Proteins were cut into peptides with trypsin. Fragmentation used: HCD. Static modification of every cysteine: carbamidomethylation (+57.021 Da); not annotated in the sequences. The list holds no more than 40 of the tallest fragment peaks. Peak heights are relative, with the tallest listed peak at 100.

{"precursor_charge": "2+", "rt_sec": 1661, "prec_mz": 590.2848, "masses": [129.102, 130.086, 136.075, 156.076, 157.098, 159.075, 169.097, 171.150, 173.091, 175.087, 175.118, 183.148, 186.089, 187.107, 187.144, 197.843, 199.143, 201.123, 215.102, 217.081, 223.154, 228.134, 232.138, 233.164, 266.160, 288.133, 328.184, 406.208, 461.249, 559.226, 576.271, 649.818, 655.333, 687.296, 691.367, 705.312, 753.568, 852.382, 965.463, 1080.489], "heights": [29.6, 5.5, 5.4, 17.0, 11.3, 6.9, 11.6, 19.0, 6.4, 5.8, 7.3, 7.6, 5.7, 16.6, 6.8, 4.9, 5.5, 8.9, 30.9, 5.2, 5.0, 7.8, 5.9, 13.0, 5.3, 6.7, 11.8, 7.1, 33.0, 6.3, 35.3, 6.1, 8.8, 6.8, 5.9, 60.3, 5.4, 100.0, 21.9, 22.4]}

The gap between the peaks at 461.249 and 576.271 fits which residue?
The separation is 115.022, consistent with aspartate (D) at residue mass 115.027.

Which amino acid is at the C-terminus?
Arginine (R)

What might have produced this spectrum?
#1 VDIFEDTQGR | 0.99

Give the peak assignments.
175.12 y1
187.11 a2
215.10 b2
217.08 DT internal
232.14 y2
328.18 b3
461.25 y4
576.27 y5
687.30 y6-H2O
705.31 y6
852.38 y7
965.46 y8
1080.49 y9

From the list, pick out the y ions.
y1, y2, y4, y5, y6, y7, y8 and y9.

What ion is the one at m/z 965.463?
What appears at m/z 965.463 is y8, namely the last 8 residues (IFEDTQGR), charge 1+.

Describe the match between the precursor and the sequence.
Referenced to the computed m/z of 590.2857, the error is -1.5 ppm.